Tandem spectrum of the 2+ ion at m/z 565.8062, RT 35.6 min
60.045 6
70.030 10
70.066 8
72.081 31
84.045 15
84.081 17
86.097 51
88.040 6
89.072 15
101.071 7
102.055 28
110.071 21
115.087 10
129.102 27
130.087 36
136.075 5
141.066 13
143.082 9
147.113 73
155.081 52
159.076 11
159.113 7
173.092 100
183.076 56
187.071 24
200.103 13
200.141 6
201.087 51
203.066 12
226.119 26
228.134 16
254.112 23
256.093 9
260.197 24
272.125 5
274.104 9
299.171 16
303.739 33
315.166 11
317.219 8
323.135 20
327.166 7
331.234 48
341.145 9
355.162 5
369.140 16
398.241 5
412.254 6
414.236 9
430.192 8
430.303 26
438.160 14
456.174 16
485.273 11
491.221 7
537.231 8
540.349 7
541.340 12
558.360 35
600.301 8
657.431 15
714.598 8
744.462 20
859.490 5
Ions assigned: 147.113 -> y1 +K | 260.197 -> y2 +I | 331.234 -> y3 +A | 430.303 -> y4 +V | 558.360 -> y5 +Q | 657.431 -> y6 +V | 744.462 -> y7 +S | 859.490 -> y8 +D | 201.087 -> b2 +EA | 272.125 -> b3 +A | 129.102 -> y1-H2O | 130.087 -> y1-NH3 | 541.340 -> y5-NH3 | 183.076 -> b2-H2O | 254.112 -> b3-H2O | 369.140 -> b4-H2O | 456.174 -> b5-H2O | 102.055 -> a1 | 173.092 -> a2 | 115.087 -> int(AA-CO) | 143.082 -> int(AA) | 159.076 -> int(AD-CO) | 187.071 -> int(AD) | 200.141 -> int(VQ-CO) | 203.066 -> int(DS) | 228.134 -> int(VQ) | 256.093 -> int(ADS-H2O) | 274.104 -> int(ADS) | 299.171 -> int(QVA) | 315.166 -> int(SVQ) | 398.241 -> int(VQVA) | 412.254 -> int(QVAI) | 414.236 -> int(SVQV) | 430.192 -> int(DSVQ) | 60.045 -> imm. S | 72.081 -> imm. V | 84.045 -> imm. E-H2O | 84.081 -> imm. K-NH3 | 86.097 -> imm. L/I | 88.040 -> imm. D | 101.071 -> imm. Q
Match: EAADSVQVAIK
Estimated confidence: very strong
PTMs: none
Elemental formula: C48H83N13O18
Calculated monoisotopic mass: 1129.5979 Da
Mass error: -0.0 ppm
Matched intensity: 74%
Backbone bonds with an ion: 9 of 10
Precursor neutral mass: 1129.598 Da
Stretches of unproven order: E1-A2

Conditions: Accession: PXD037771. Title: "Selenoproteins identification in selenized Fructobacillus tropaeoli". The biological material was derived from Fructobacillus tropaeoli. Cell-free extract separated by SEC (Superdex 200) with ICP-MS detection of Se; main peak collected, reduced (DTT), alkylated (iodoacetamide), trypsin digested on filter; nanoLC C18 90 min gradient, Q Exactive HF MS/MS. Recorded for this sample: strain: CRL 2034; material: cell-free extract; medium: MRSf; time: 24 h growth; extract: size-exclusion chromatography selenium peak fraction, trypsin digest. Digestion was done with trypsin. Spectra were recorded on Q Exactive HF using HCD fragmentation.